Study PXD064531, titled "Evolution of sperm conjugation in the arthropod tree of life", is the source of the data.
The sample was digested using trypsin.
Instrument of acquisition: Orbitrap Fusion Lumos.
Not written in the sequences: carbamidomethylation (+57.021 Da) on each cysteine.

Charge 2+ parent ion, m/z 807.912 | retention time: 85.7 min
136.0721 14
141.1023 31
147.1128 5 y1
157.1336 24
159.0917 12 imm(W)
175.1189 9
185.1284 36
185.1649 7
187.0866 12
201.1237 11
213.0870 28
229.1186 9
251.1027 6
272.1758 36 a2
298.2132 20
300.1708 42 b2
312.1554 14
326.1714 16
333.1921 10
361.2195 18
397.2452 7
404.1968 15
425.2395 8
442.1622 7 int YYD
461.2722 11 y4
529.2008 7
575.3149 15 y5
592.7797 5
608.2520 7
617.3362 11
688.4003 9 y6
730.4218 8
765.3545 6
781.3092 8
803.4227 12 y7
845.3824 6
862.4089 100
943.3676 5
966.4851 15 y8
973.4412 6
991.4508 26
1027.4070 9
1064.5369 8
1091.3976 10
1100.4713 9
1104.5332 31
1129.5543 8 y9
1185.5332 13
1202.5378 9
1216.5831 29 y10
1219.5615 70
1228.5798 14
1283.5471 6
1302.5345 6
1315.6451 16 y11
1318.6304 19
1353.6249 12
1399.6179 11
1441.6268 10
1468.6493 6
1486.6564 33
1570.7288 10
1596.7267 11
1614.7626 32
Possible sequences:
* LWVSYYDINSQVK (secure, 99%)
Modified residues: none
Elemental formula: C76H111N17O22
Matched intensity: 21%
Bonds covered: 9 of 12
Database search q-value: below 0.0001
Protein match: PLAT domain-containing protein (g.19233, A0A1B6GEY0)
Order not shown by the fragments: L1-W2, S10-V12
Apparently also in the isolation window: AILVDLEPGTMDSVR, 2+, precursor 808.42. Ions: y1 175.1189, b2 185.1284, b3 298.2132, y3 361.2195, y7 765.3545, y8 862.4089, y9 991.4508, y10 1104.5332, y11 1219.5615, y12 1318.6304